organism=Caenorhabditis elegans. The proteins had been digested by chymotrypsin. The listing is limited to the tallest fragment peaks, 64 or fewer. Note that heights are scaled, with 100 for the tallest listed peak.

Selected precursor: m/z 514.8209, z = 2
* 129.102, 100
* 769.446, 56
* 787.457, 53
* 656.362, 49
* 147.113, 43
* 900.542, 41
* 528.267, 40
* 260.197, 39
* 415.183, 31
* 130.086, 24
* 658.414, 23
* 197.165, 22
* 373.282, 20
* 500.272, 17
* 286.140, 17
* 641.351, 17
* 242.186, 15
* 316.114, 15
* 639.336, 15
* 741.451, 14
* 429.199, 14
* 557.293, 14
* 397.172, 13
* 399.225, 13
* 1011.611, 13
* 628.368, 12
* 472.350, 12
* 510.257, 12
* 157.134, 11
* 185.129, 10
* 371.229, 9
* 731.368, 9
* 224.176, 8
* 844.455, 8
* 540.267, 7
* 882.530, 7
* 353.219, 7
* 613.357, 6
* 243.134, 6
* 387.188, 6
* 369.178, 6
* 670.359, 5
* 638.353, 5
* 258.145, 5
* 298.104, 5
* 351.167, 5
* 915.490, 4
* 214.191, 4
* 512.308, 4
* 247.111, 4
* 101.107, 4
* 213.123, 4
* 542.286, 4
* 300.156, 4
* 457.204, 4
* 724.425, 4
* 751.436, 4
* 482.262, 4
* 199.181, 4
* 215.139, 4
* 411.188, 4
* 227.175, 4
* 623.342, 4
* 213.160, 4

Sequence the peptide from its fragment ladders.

Precursor at m/z 514.8209 and 2+, hence neutral mass 1027.627 Da.

y-ion ladder, read starting at the C-terminus, from H2O plus a proton (19.018):
y1 147.113: +128.095 = K
y2 260.197: +113.084 = L/I
y3 373.282: +113.085 = L/I
y4 472.350: +99.068 = V
y? 658.414: +186.064 = a gap that could be W, or A + D, or E + G
y? 787.457: +129.043 = E
y? 900.542: +113.085 = L/I
The last y ion falls 128.09 short of MH+, which corresponds to K

Series: b; read from: N-terminus; start: a proton (1.007):
b2 242.186: +241.179 = a gap that could be K + L/I
b3 371.229: +129.043 = E
b? 557.293: +186.064 = a gap that could be W, or A + D, or E + G
b? 656.362: +99.069 = V
b? 769.446: +113.084 = L/I
b? 882.530: +113.084 = L/I
Going from the last b ion to the whole peptide (MH+ minus water): 128.09 = K

What the steps support is KLE<186.064>VLLK; they leave the rest open. Mass does not tell L from I, so L stands for either.

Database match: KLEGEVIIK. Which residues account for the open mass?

The gap of 186.064 is GE, calculated 186.064.
The peptide's calculated mass is 1027.628 Da.

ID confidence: 0.99
Identified fragments:
a1	101.107
y1-H2O	129.102
y1-NH3	130.086
y1	147.113
internal II-CO	199.181
internal VI	213.160
a2	214.191
internal LE-CO	215.139
b2-H2O	224.176
internal II	227.175
b2	242.186
internal LE	243.134
y2	260.197
internal GEV	286.140
internal EGE-H2O	298.104
internal LEG	300.156
internal EGE	316.114
b3-H2O	353.219
b3	371.229
y3	373.282
internal GEVI	399.225
internal EGEV	415.183
internal LEGE	429.199
y4	472.350
b5-NH3	540.267
b5	557.293
a6	628.368
b6-H2O	638.353
b6-NH3	639.336
b6	656.362
y6	658.414
a7	741.451
b7-H2O	751.436
b7	769.446
y7	787.457
b8	882.530
y8	900.542